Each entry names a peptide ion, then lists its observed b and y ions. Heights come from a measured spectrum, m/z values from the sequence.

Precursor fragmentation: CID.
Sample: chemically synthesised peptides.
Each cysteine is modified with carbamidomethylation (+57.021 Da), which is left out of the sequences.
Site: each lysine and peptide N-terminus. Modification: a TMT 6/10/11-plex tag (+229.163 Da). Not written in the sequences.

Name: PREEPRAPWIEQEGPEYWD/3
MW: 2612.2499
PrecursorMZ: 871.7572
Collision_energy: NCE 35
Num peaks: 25
320.124 2 y2
371.208 5 b4 2+
483.187 2 y3
497.785 2 b6 2+
612.230 2 y4
674.870 4 b9 2+
709.283 4 y5
731.412 7 b10 2+
741.409 7 b4
766.304 46 y6
795.933 13 b11 2+
838.462 3 b5
859.962 5 b12 2+
895.347 1 y7
924.484 38 b13 2+
952.994 27 b14 2+
994.563 1 b6
1001.453 3 y16 2+
1023.405 2 y8
1065.974 82 y17 2+
1144.024 1 y18 2+
1147.574 100 b17 2+
1152.448 1 y9
1240.613 1 b18 2+
1872.855 1 y15

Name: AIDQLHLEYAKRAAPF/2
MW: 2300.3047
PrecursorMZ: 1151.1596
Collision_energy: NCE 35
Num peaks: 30
414.291 3 b2
529.318 29 b3
561.314 2 y5
656.859 1 b9 2+
657.377 13 b4
697.903 1 y10 2+
766.433 4 y11 2+
770.461 12 b5
822.975 1 y12 2+
871.006 4 b11 2+
887.004 39 y13 2+
907.520 15 b6
918.572 7 y6
944.518 3 y14 2+
949.057 18 b12 2+
984.575 35 b13 2+
989.609 9 y7
1001.060 6 y15 2+
1020.604 100 b7
1068.620 11 b15 2+
1152.673 2 y8
1281.715 14 y9
1312.710 3 b9
1383.747 4 b10
1394.799 12 y10
1531.858 16 y11
1644.942 4 y12
1741.005 2 b11
1773.001 18 y13
1888.028 2 y14

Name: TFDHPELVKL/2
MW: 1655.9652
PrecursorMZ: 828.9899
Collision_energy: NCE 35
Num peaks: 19
331.218 3 b1
478.286 4 b2
489.360 11 y2
584.814 2 b8 2+
588.428 7 y3
590.350 1 y8 2+
593.313 100 b3
663.885 3 y9 2+
701.512 10 y4
730.372 27 b4
763.443 33 b9 2+
830.555 3 y5
927.608 44 y6
956.468 5 b6
1064.667 61 y7
1069.552 4 b7
1168.620 6 b8
1179.693 4 y8
1326.762 5 y9

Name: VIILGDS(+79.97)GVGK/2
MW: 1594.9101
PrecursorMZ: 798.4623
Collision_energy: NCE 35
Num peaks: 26
329.239 15 b1
376.276 100 y1
378.696 5 y5 2+
433.297 24 y2
436.210 5 y6 2+
442.323 28 b2
464.721 5 y7 2+
521.263 4 y8 2+
532.366 8 y3
555.407 40 b3
577.805 8 y9 2+
589.387 49 y4
634.347 18 y10 2+
668.491 38 b4
725.512 36 b5
756.385 92 y5
840.539 47 b6
871.412 5 y6
928.434 13 y7
1007.538 11 b7
1041.518 19 y8
1064.559 3 b8
1154.602 17 y9
1163.627 17 b9
1220.649 28 b10
1267.686 10 y10

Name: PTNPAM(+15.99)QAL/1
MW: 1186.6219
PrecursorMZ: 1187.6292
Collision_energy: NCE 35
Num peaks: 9
428.271 8 b2
542.314 60 b3
639.366 8 b4
646.323 10 y6
710.403 35 b5
760.366 3 y7
857.439 29 b6
985.497 56 b7
1056.535 100 b8

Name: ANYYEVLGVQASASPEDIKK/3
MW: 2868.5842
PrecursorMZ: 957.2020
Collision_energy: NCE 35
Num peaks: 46
301.207 12 b1
367.270 3 y2 2+
376.276 72 y1
415.250 12 b2
423.812 83 y3 2+
481.326 32 y4 2+
545.847 5 y5 2+
578.314 45 b3
594.374 88 y6 2+
637.890 55 y7 2+
673.408 20 y8 2+
716.924 35 y9 2+
733.534 29 y2
741.377 45 b4
752.443 26 y10 2+
816.472 46 y11 2+
846.618 29 y3
866.006 18 y12 2+
870.419 91 b5
894.517 71 y13 2+
961.645 8 y4
969.488 49 b6
1000.593 18 y15 2+
1065.115 17 y16 2+
1082.572 69 b7
1090.687 5 y5
1139.593 55 b8
1146.646 34 y17 2+
1187.740 100 y6
1228.178 8 y18 2+
1238.662 78 b9
1247.665 52 b19 2+
1274.772 63 y7
1285.199 11 y19 2+
1345.809 25 y8
1366.720 23 b10
1432.841 34 y9
1437.758 14 b11
1503.878 28 y10
1524.790 6 b12
1595.827 8 b13
1631.937 8 y11
1682.859 17 b14
1731.005 2 y12
1788.027 8 y13
1908.954 3 b16

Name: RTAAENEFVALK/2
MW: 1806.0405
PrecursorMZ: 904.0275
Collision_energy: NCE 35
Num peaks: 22
376.276 58 y1
386.271 1 b1
487.319 24 b2
489.360 39 y2
501.264 2 b7 2+
558.356 1 b3
560.397 6 y3
625.353 1 y9 2+
659.465 30 y4
660.872 21 y10 2+
716.393 46 b11 2+
758.436 3 b5
806.534 3 y5
872.479 100 b6
935.576 1 y6
1001.521 3 b7
1049.619 1 y7
1148.590 8 b8
1249.699 1 y9
1318.695 15 b10
1320.736 35 y10
1431.779 12 b11

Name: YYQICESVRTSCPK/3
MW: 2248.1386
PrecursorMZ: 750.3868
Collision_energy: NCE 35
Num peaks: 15
376.276 17 y1
393.234 8 b1
473.328 75 y2
582.324 17 y8 2+
633.359 8 y3
684.355 25 b3
714.861 17 b9 2+
720.391 17 y4
726.860 8 y10 2+
797.440 17 b4
821.439 17 y5
847.432 17 y12 2+
888.916 100 b12 2+
928.963 25 y13 2+
1086.513 8 b6

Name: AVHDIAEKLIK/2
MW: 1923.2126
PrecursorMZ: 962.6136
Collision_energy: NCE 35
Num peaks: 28
301.207 10 b1
376.276 40 y1
400.276 25 b2
489.360 15 y2
537.335 13 b3
544.876 1 y5 2+
580.394 2 y6 2+
602.444 14 y3
636.936 27 y7 2+
652.362 100 b4
661.895 11 b8 2+
694.450 10 y8 2+
718.437 39 b9 2+
762.979 15 y9 2+
765.446 23 b5
774.979 51 b10 2+
812.514 35 y10 2+
836.483 24 b6
965.525 3 b7
1088.744 18 y5
1159.781 33 y6
1272.865 82 y7
1322.783 13 b8
1387.892 26 y8
1435.867 18 b9
1524.951 28 y9
1548.951 32 b10
1624.020 8 y10